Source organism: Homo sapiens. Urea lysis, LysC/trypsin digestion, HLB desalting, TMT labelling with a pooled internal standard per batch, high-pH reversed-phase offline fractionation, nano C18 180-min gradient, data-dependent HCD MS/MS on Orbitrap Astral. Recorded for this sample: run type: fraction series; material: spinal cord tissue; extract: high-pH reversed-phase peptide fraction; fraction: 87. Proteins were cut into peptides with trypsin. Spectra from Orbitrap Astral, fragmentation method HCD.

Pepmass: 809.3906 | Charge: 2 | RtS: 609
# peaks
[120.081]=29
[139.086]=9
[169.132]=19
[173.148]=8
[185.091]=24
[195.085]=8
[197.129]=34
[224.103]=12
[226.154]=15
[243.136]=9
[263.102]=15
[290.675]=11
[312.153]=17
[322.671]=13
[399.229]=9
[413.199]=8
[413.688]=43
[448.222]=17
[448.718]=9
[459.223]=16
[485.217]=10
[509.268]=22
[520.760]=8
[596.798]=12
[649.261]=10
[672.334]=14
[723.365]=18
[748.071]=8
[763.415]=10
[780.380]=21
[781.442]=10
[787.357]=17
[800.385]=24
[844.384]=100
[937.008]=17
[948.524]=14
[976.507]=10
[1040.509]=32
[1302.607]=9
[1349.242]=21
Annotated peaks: 844.384 [b5], 1040.509 [b7], 800.385 [prec-18^2], 509.268 [b2], 780.380 [b5-64], 723.365 [b4-64], 787.357 [b4], 672.334 [b3], 976.507 [b7-64]
First choice: [TMTpro]-GM[Oxidation]YDGPVYEVPA
Match confidence: uncertain